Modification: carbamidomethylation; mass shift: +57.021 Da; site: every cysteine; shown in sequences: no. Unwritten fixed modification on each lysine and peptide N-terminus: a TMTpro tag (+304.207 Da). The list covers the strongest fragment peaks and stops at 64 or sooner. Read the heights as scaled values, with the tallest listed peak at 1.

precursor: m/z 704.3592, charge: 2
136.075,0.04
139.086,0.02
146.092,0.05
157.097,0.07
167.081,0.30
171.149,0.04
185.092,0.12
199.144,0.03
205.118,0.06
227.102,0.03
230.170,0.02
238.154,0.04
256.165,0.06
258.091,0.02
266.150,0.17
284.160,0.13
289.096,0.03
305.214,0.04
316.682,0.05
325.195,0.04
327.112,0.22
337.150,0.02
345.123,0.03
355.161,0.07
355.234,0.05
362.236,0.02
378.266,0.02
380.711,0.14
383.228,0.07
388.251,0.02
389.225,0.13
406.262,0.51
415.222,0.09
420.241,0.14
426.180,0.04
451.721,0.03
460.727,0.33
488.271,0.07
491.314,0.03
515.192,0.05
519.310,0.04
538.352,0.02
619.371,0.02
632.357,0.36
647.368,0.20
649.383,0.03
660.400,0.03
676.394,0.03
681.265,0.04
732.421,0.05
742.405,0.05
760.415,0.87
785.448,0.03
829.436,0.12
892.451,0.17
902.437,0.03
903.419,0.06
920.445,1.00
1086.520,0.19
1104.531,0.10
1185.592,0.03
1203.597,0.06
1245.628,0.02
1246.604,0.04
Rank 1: TPEQCPSVVS 0.99
Modifications: only the fixed ones; Precursor mass error: +0.2 ppm; Bonds covered: 6 of 9; Protein's organism: Mus musculus; Precursor neutral mass: 1406.704 Da; Specificity: one end was not made by the enzyme; Residues whose order the peaks leave open: P2-E3, P6-S7, V9-S10
Assignments:
920.445  b5
760.415  b4
406.262  b1
632.357  b3
167.081  int PS-H2O
327.112  int CPS-H2O
1086.520  b7-H2O
892.451  a5
266.150  int PSV-H2O
284.160  int PSV
185.092  int PS
1104.531  b7
355.161  int PEQ
157.097  int PS-CO
383.228  int PSVV
488.271  y5
1203.597  b8
205.118  y2
903.419  b5-NH3
732.421  a4
742.405  b4-H2O
515.192  int PEQC
171.149  int VV-CO
305.214  whole tag
345.123  int CPS
902.437  b5-H2O
289.096  int QC
1185.592  b8-H2O
199.144  int VV
227.102  int PE
337.150  int PEQ-H2O
258.091  int CP
378.266  a1

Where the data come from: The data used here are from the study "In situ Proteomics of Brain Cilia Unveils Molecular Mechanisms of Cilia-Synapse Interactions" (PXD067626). This one is from Mus musculus. Recorded for this sample: extract: streptavidin-enriched biotinylated proteins; fraction: fraction 2. Cleavage enzyme: trypsin. The technique used to fragment the peptides was HCD.